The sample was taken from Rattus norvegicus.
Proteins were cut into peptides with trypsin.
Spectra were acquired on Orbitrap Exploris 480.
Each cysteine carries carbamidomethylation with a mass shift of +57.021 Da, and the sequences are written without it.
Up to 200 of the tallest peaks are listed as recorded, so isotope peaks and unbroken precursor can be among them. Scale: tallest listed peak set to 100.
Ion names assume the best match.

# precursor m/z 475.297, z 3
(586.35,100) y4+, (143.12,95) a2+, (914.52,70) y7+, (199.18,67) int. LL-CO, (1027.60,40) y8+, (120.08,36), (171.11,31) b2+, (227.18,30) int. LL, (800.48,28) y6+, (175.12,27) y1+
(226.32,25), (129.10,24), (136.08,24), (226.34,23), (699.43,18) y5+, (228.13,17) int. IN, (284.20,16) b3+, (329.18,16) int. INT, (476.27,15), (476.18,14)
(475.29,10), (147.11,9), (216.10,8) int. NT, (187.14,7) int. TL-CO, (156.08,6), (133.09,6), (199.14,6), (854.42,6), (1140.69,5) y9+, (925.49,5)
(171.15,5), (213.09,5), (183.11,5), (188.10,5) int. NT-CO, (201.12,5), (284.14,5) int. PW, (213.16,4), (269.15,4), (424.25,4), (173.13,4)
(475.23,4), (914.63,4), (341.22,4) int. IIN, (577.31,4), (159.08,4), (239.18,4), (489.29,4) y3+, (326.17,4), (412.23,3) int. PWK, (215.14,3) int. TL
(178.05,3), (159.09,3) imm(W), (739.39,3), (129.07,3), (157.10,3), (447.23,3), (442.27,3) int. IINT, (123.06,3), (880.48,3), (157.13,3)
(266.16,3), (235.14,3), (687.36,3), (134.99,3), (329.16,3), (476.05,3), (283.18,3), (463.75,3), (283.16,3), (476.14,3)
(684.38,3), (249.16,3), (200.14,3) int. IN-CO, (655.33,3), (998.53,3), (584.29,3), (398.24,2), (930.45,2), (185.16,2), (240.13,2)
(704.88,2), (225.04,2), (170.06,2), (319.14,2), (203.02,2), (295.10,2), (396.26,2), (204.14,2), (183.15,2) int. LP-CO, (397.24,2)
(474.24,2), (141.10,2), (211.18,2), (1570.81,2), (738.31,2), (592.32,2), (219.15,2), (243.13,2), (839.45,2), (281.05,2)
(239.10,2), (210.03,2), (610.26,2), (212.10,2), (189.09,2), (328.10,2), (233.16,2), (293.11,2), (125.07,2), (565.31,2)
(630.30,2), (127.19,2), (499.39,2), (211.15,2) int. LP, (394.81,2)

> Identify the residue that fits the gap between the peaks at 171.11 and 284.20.
The residue matching the gap of 113.09 is leucine or isoleucine (L/I), residue mass 113.08.

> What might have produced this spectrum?
GLLIINTLPWKR, confident

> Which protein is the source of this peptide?
Alpha-mannosidase 2C1 (Man2c1, F1LPQ3), residues 648 to 659.